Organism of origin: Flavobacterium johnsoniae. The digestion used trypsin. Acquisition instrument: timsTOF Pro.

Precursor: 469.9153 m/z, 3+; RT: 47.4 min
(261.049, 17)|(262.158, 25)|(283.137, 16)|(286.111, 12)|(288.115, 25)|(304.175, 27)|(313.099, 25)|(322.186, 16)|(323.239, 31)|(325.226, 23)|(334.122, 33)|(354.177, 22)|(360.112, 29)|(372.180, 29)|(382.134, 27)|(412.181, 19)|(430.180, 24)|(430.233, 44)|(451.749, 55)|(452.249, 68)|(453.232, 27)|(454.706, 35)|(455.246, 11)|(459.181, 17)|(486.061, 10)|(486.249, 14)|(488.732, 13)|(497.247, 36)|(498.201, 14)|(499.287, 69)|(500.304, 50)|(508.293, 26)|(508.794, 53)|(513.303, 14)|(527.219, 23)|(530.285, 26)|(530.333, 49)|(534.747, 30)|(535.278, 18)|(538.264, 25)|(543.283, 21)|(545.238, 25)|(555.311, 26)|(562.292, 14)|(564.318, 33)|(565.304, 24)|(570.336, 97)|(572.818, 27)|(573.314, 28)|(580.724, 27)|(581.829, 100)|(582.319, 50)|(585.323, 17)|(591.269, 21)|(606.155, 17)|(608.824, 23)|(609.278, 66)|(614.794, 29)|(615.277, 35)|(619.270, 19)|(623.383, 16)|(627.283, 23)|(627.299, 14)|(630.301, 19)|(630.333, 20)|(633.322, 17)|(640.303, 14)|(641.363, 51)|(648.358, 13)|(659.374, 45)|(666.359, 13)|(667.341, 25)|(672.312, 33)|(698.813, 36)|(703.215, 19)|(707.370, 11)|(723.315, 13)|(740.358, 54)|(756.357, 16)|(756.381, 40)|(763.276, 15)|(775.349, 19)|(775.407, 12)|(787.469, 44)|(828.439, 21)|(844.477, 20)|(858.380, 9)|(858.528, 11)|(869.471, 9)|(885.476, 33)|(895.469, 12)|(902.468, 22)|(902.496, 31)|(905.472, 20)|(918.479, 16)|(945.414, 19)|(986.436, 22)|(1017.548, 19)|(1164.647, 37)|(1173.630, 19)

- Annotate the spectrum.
  m/z 530.333: y5
m/z 659.374: y6 +E
m/z 787.469: y7 +K
m/z 902.496: y8 +D
m/z 451.749: y8 2+
m/z 508.293: y9 2+ +L
m/z 581.829: y10 2+ +F
m/z 513.303: y5-NH3
m/z 641.363: y6-H2O
m/z 885.476: y8-NH3
m/z 499.287: y9-H2O 2+
m/z 572.818: y10-H2O 2+
m/z 573.314: y10-NH3 2+

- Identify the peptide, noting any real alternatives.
  - NMFLDKEGNVIK (almost certain, 99%)